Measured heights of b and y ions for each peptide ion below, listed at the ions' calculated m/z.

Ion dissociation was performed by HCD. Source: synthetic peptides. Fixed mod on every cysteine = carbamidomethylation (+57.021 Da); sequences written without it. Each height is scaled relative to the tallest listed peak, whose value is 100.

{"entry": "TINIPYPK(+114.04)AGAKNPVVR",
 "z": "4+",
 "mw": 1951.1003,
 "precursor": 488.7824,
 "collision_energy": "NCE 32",
 "MZ": [175.119, 215.139, 235.658, 274.187, 329.182, 356.727, 373.256, 417.582, 420.756, 442.266, 456.275, 470.309, 504.288, 521.290, 577.344, 584.352, 625.870, 702.382, 707.402, 712.446, 755.928, 799.435, 840.505, 911.542, 1153.680, 1250.733],
 "I": [7, 10, 5, 2, 17, 1, 2, 5, 2, 6, 6, 22, 12, 3, 9, 11, 100, 1, 8, 3, 24, 3, 7, 12, 1, 3],
 "ion": ["y_1", "b_2", "y_4++", "y_2", "b_3", "y_6++", "y_3", "y_11+++", "y_8++", "b_4", "y_9++", "y_4", "y_13+++", "b_8++", "y_10++", "y_5", "y_11++", "b_6", "y_12++", "y_6", "y_13++", "b_7", "y_8", "y_9", "y_10", "y_11"]}

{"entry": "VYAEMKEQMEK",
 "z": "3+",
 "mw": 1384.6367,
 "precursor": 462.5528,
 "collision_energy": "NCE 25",
 "MZ": [147.113, 263.139, 276.155, 462.220, 463.219, 526.741, 535.254, 555.752, 562.260, 643.791, 664.297, 792.392, 923.432, 1052.475],
 "I": [6, 11, 3, 8, 6, 8, 3, 16, 100, 71, 6, 5, 7, 1],
 "ion": ["y_1", "b_2", "y_2", "y_7++", "b_4", "y_8++", "y_4", "b_9++", "y_9++", "y_10++", "y_5", "y_6", "y_7", "y_8"]}

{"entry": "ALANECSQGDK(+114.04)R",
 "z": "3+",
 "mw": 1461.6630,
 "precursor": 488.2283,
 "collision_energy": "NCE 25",
 "MZ": [175.119, 185.128, 209.132, 256.166, 295.156, 417.257, 482.717, 499.251, 532.284, 547.238, 589.305, 604.260, 639.778, 696.320, 717.364, 804.396, 964.427, 1093.469],
 "I": [3, 25, 2, 3, 2, 11, 7, 2, 3, 9, 23, 23, 100, 6, 8, 10, 8, 3],
 "ion": ["y_1", "b_2", "y_2++", "b_3", "y_4++", "y_2", "y_7++", "b_5", "y_3", "y_8++", "y_4", "y_9++", "y_10++", "y_11++", "y_5", "y_6", "y_7", "y_8"]}

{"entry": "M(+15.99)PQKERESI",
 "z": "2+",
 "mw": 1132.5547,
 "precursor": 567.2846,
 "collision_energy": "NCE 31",
 "MZ": [132.102, 219.134, 245.095, 348.177, 373.154, 381.211, 393.700, 445.241, 458.221, 493.767, 501.249, 501.737, 504.278, 630.292, 633.320, 761.415, 889.474, 986.527],
 "I": [8, 12, 20, 3, 12, 3, 2, 14, 9, 100, 3, 30, 29, 5, 67, 90, 59, 54],
 "ion": ["y_1", "y_2", "b_2", "y_3", "b_3", "y_6++", "b_6++", "y_7++", "b_7++", "y_8++", "b_4", "b_8++", "y_4", "b_5", "y_5", "y_6", "y_7", "y_8"]}

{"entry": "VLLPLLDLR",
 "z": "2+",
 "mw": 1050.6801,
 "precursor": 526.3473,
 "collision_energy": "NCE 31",
 "MZ": [175.119, 213.160, 288.203, 326.244, 363.729, 403.230, 420.271, 516.314, 629.398, 726.451, 839.535, 952.619],
 "I": [2, 85, 23, 9, 57, 3, 17, 8, 7, 100, 21, 2],
 "ion": ["y_1", "b_2", "y_2", "b_3", "y_6++", "y_3", "y_7++", "y_4", "y_5", "y_6", "y_7", "y_8"]}

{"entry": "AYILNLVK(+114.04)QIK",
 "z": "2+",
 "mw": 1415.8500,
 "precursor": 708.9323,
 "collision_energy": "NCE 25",
 "MZ": [147.113, 235.108, 260.197, 348.192, 388.255, 461.276, 478.798, 535.340, 575.319, 591.882, 630.393, 635.880, 673.414, 688.403, 729.462, 787.471, 842.546, 956.589, 1029.609, 1069.673, 1157.668, 1182.757, 1270.752],
 "I": [36, 73, 12, 98, 28, 24, 6, 30, 21, 56, 54, 1, 9, 24, 69, 11, 35, 100, 8, 66, 5, 17, 17],
 "ion": ["y_1", "b_2", "y_2", "b_3", "y_3", "b_4", "y_7++", "y_8++", "b_5", "y_9++", "y_4", "b_10++", "y_10++", "b_6", "y_5", "b_7", "y_6", "y_7", "b_8", "y_8", "b_9", "y_9", "b_10"]}

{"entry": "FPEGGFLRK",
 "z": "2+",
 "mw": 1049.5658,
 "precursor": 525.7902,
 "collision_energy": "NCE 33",
 "MZ": [147.113, 245.128, 303.214, 339.208, 374.171, 403.730, 416.298, 452.256, 563.366, 620.388, 677.409, 806.452, 903.505],
 "I": [3, 10, 2, 2, 4, 4, 2, 100, 2, 6, 53, 54, 14],
 "ion": ["y_1", "b_2", "y_2", "y_6++", "b_3", "y_7++", "y_3", "y_8++", "y_4", "y_5", "y_6", "y_7", "y_8"]}

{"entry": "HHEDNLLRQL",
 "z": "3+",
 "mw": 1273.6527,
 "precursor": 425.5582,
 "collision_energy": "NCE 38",
 "MZ": [132.102, 138.066, 202.587, 260.101, 260.160, 275.125, 317.122, 404.168, 416.262, 508.257, 519.195, 529.346, 633.238, 642.430, 746.322, 756.473],
 "I": [16, 8, 6, 29, 4, 89, 5, 6, 68, 2, 18, 100, 31, 13, 4, 5],
 "ion": ["y_1", "b_2++", "b_3++", "b_4++", "y_2", "b_2", "b_5++", "b_3", "y_3", "b_8++", "b_4", "y_4", "b_5", "y_5", "b_6", "y_6"]}